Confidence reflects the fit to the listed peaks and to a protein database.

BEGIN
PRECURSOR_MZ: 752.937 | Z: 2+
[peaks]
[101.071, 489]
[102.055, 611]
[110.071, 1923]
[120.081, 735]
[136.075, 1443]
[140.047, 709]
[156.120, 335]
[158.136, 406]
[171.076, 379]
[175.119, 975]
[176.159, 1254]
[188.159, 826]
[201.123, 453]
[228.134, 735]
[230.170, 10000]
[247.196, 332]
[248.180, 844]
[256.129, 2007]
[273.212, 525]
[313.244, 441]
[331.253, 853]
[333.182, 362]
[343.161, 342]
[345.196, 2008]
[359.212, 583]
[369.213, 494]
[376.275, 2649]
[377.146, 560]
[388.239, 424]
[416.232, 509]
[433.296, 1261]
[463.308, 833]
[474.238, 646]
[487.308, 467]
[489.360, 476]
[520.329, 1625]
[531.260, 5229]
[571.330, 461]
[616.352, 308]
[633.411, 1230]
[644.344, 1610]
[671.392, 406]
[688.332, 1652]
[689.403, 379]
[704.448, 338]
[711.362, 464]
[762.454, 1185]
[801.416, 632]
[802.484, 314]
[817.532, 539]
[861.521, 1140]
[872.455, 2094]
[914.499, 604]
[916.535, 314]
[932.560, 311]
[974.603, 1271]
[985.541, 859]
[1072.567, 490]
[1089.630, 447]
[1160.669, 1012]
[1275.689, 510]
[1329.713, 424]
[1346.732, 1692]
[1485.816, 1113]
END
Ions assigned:
376.275,y(1)+
463.308,y(2)+
704.448,y(4)+
817.532,y(5)+
932.560,y(6)+
1160.669,y(8)+
345.196,b(1)+
474.238,b(2)+
688.332,b(4)+
801.416,b(5)+
914.499,b(6)+
101.071,immonium Q
102.055,immonium E
230.170,whole tag
Possible identities:
* (+229.16)-DEVDLLQSK(+229.16) (prob. 99%)
Backbone bonds with an ion: 8 of 8 | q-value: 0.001 | Species: Nematostella vectensis | Precursor neutral mass: 1503.859 Da | Stretches of unproven order: none

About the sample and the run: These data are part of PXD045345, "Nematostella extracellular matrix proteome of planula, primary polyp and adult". In terms of species, the sample is from Nematostella vectensis. Experimental condition: material: decellularized mesoglea (extracellular matrix). Proteins were subjected to digestion with trypsin. The data come from Q Exactive.